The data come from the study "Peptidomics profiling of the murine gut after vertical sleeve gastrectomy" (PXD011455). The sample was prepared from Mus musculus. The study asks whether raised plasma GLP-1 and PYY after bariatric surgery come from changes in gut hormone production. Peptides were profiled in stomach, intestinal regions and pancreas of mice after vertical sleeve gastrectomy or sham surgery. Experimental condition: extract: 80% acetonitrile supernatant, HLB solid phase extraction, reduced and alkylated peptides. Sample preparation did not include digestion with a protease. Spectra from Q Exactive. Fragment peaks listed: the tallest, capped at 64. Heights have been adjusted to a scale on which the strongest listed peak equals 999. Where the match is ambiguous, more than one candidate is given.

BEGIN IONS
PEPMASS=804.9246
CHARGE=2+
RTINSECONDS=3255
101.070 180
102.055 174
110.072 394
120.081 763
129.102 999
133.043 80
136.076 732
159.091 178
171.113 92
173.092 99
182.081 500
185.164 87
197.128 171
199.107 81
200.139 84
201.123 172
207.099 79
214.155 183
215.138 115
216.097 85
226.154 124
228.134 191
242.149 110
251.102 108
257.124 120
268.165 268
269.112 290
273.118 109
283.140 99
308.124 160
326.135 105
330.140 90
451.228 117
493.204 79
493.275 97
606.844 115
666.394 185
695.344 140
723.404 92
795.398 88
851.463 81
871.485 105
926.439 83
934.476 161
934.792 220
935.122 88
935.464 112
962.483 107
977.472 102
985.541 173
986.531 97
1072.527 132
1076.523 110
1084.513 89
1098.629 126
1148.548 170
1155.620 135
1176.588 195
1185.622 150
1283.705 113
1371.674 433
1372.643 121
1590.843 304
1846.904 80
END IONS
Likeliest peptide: ATLFGPKGVNIGGAGSY (prob. 0.99)
Modified residues: none
Calculated monoisotopic mass: 1607.8308 Da
Error: +2.4 ppm
Matched intensity: 38%
Backbone bonds with an ion: 8 of 16
Neutral mass: 1607.835 Da
Peak assignments: {"120.081": "imm(F)", "136.076": "imm(Y)", "173.092": "b2", "182.081": "y1", "216.097": "int AGS", "228.134": "int IGG", "251.102": "y2-H2O", "268.165": "b3-H2O", "269.112": "y2", "273.118": "int GAGS", "308.124": "y3-H2O", "326.135": "y3", "493.204": "y6-H2O", "493.275": "b10^2", "606.844": "b13^2", "985.541": "b10", "1098.629": "b11", "1176.588": "y13", "1283.705": "b14"}